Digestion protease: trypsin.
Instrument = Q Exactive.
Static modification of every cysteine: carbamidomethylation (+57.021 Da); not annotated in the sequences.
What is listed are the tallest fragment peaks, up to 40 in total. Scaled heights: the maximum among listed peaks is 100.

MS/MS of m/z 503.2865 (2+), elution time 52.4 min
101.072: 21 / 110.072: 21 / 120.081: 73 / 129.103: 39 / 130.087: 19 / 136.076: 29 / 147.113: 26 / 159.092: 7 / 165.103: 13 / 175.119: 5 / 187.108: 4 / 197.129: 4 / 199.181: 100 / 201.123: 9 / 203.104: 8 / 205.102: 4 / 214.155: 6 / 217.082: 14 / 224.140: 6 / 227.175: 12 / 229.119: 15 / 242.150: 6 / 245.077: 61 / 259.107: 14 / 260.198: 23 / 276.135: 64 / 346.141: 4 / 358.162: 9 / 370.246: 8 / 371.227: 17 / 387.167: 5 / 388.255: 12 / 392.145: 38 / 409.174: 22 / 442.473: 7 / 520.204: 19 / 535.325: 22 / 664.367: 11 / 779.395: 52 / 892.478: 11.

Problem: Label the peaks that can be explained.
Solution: 147.11 -> y1, 260.20 -> y2, 388.26 -> y3, 535.33 -> y4, 664.37 -> y5, 779.40 -> y6, 892.48 -> y7, 227.18 -> b2, 129.10 -> y1-H2O, 130.09 -> y1-NH3, 370.25 -> y3-H2O, 371.23 -> y3-NH3, 199.18 -> a2, 201.12 -> int. LD-CO, 214.16 -> int. QI-CO, 217.08 -> int. DE-CO, 229.12 -> int. LD, 242.15 -> int. QI, 245.08 -> int. DE, 276.14 -> int. FQ, 358.16 -> int. LDE, 392.15 -> int. DEF, 520.20 -> int. DEFQ, 101.07 -> immonium Q, 120.08 -> immonium F

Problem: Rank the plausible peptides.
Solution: LLDEFQIK - 0.99

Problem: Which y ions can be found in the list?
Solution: y1, y2, y3, y4, y5, y6 and y7.

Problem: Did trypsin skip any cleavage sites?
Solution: No, none.

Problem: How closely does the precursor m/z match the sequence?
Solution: By calculation the m/z is 503.2844, which means an error of +4.2 ppm.

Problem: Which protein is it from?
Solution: Dihydrofolate synthase/folylpolyglutamate synthase (FUT82_04600, A0AAE6ISB3, Treponema phagedenis), residues 271 to 278; number of other genes with the same peptide: 1.